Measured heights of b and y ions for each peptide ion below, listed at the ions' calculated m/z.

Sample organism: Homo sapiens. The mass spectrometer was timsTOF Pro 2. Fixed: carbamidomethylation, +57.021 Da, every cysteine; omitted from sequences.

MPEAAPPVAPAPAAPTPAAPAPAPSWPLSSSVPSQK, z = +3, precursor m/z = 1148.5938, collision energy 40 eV
459.256	100	y4+
500.217	15	b5+
558.325	40	y5+
597.270	40	b6+
608.322	44	y11++
645.357	24	y6+
700.364	26	y13++
735.883	48	y14++
784.409	40	y15++
793.391	19	b8+
819.421	31	y8+
819.928	50	y16++
864.428	25	b9+
868.454	54	y17++
903.973	11	y18++
939.491	32	y19++
961.481	44	b10+
988.018	45	y20++
1029.557	33	y10+
1032.518	20	b11+
1087.068	43	y22++
1200.608	23	b13+
1206.632	37	y25++
1215.637	28	y11+
1271.645	32	b14+
1326.195	49	y28++
1399.722	17	y13+
1469.746	21	b16+
1470.759	13	y14+
1566.798	68	b17+
1567.812	17	y15+

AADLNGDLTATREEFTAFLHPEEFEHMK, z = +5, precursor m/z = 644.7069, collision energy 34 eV
258.108	28	b3+
371.193	32	b4+
415.212	46	y3+
475.208	86	y7++
544.255	50	y4+
592.264	61	y9++
657.284	8	b7+
691.323	100	y5+
722.340	99	y11++
757.858	66	y12++
770.368	30	b8+
820.366	35	y6+
881.917	18	y14++
949.408	9	y7+
1046.461	63	y8+
1087.529	38	b20++
1183.520	28	y9+
1199.601	47	b12+

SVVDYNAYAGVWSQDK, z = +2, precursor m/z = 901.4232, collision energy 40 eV
262.140	59	y2+
286.176	37	b3+
401.203	45	b4+
477.230	100	y4+
564.266	99	b5+
663.310	29	y5+
678.309	45	b6+
749.346	81	b7+
762.378	71	y6+
819.400	61	y7+
890.437	69	y8+
912.410	54	b8+
983.447	61	b9+
1053.500	46	y9+
1124.537	79	y10+
1238.580	99	y11+
1325.616	48	b12+
1401.643	47	y12+
1516.670	20	y13+

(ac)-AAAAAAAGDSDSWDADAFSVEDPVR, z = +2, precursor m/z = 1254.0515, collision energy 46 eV
256.129	61	b3+
327.166	62	b4+
371.240	81	y3+
398.203	100	b5+
469.241	48	b6+
486.267	44	y4+
540.278	60	b7+
597.299	29	b8+
615.310	64	y5+
712.326	64	b9+
714.378	43	y6+
799.358	41	b10+
801.410	69	y7+
914.385	36	b11+
948.479	49	y8+
1001.417	41	b12+
1019.516	11	y9+
1134.543	11	y10+
1187.496	8	b13+
1205.580	20	y11+
1320.607	36	y12+
1559.625	32	b17+

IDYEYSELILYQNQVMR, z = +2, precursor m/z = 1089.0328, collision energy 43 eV
392.182	73	b3+
533.286	100	y4+
647.329	31	y5+
775.388	71	y6+
938.451	62	y7+
1013.446	60	b8+
1051.535	78	y8+
1126.530	66	b9+
1239.614	55	b10+
1277.703	45	y10+

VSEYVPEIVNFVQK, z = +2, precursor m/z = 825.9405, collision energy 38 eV
316.150	18	b3+
374.240	17	y3+
479.214	80	b4+
578.282	48	b5+
635.351	34	y5+
675.335	19	b6+
734.420	46	y6+
847.504	14	y7+
917.461	31	b8+
1016.530	20	b9+
1073.599	100	y9+
1172.667	41	y10+
1335.731	21	y11+

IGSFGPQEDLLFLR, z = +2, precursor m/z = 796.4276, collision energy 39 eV
258.145	43	b3+
405.213	100	b4+
435.271	77	y3+
462.235	60	b5+
548.355	77	y4+
559.287	30	b6+
661.440	21	y5+
687.346	43	b7+
776.466	37	y6+
816.389	31	b8+
905.509	42	y7+
1033.568	50	y8+
1044.500	41	b10+
1130.620	50	y9+
1157.584	31	b11+
1187.642	66	y10+

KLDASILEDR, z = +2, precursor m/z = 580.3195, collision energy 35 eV
242.186	72	b2+
290.146	89	y2+
357.213	54	b3+
419.188	24	y3+
428.250	29	b4+
515.282	38	b5+
532.273	55	y4+
645.357	22	y5+
732.389	21	y6+
741.451	42	b7+
803.426	51	y7+
918.453	100	y8+
1031.537	65	y9+

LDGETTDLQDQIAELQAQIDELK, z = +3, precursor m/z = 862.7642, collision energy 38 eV
415.182	41	b4+
504.266	73	y4+
516.230	73	b5+
593.819	84	y10++
617.350	54	y5+
629.338	82	y11++
732.305	100	b7+
745.409	92	y6+
816.446	66	y7+
845.389	13	b8+
944.505	25	y8+
973.447	41	b9+
1057.589	48	y9+
1088.474	42	b10+
1186.631	39	y10+
1216.533	33	b11+
1257.668	12	y11+
1329.617	81	b12+
1370.753	52	y12+

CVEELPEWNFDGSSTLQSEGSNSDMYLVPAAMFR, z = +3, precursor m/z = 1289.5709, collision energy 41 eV
453.228	63	y3+
524.265	61	y4+
631.276	25	b5+
692.355	72	y6+
829.887	51	y15++
857.371	27	b7+
1043.450	13	b8+
1067.571	35	y9+
1109.019	100	y20++
1157.493	46	b9+
1618.719	44	y29++
1658.766	53	y15+